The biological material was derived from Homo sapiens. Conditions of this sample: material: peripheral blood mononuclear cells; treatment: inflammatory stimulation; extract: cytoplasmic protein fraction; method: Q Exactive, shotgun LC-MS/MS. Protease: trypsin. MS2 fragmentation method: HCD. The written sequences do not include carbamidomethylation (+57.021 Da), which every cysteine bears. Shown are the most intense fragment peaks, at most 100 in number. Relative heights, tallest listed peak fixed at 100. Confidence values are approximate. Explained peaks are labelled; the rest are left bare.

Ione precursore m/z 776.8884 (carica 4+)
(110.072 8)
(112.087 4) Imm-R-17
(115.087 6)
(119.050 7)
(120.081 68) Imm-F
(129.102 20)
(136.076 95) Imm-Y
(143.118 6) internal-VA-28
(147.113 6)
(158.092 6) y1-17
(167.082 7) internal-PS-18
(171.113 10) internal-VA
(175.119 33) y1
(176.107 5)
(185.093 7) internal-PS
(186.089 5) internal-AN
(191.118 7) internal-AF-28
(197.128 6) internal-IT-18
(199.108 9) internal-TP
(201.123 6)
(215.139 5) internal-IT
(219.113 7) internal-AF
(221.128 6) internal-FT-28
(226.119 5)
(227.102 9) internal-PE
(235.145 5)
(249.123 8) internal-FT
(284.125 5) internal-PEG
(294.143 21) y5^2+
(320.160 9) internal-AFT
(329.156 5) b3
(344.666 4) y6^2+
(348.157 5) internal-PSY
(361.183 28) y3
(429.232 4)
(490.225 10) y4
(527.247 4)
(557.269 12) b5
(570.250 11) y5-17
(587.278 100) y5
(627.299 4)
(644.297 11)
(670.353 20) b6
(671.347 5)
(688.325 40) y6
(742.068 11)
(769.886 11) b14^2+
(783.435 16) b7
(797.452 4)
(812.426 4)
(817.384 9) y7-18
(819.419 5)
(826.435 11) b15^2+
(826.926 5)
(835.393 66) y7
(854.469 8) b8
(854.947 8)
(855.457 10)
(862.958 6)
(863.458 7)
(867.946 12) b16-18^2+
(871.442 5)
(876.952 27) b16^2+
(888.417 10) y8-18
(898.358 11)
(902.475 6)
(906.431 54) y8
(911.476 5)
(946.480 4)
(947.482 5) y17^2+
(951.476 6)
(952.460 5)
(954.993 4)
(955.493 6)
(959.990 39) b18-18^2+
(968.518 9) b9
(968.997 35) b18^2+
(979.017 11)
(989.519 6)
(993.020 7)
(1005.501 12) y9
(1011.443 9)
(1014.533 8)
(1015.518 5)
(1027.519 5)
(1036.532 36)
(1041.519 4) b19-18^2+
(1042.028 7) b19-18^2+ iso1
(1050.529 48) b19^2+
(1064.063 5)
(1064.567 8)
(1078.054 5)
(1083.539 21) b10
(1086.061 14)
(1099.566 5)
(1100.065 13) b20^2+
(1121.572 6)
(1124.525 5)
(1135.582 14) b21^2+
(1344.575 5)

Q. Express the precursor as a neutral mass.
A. Result 3103.524 Da; calc: (m/z − 1.00728) × 4.

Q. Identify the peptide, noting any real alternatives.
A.
1. N(deam)GRVEIIANDQGNRITPSYVAFTPEGER: 99%